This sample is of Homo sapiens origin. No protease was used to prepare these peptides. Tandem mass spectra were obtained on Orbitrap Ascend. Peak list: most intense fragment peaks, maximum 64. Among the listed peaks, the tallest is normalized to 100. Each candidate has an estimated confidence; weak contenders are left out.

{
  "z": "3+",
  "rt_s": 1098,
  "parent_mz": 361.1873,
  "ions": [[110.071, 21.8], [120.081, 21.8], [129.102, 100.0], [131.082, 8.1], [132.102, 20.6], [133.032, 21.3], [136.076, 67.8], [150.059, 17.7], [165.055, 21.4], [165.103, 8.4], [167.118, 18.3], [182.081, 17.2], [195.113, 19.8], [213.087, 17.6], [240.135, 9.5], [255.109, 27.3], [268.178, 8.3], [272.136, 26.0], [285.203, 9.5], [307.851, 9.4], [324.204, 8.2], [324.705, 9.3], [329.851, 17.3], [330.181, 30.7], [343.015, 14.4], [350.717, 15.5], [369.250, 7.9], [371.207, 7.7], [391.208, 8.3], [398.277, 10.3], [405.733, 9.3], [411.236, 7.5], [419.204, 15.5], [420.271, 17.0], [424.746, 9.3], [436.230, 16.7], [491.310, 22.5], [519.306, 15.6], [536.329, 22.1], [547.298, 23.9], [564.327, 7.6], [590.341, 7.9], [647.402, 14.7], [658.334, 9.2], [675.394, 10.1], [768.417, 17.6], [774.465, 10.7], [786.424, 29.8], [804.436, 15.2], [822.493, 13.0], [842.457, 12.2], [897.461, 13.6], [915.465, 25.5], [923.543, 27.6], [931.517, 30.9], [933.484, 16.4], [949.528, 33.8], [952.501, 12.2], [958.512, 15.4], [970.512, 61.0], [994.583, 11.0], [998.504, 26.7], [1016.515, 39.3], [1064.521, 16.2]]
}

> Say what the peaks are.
{"y1": 150.059, "b2": 272.136, "b3": 419.204, "b4": 547.298, "b5": 675.394, "b6": 804.436, "b2-NH3": 255.109, "b6-H2O": 786.424, "b7-NH3": 915.465, "a3": 391.208, "a4": 519.306, "a5": 647.402, "imm. F": 120.081}

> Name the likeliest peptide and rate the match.
DRFKKEQM (near certain, 99%)

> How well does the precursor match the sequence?
Calc. m/z 361.1868, error +1.3 ppm.

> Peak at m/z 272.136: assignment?
m/z 272.136 corresponds to b2, i.e. the first 2 residues (DR), charge 1+.

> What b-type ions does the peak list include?
b2, b3, b4, b5 and b6.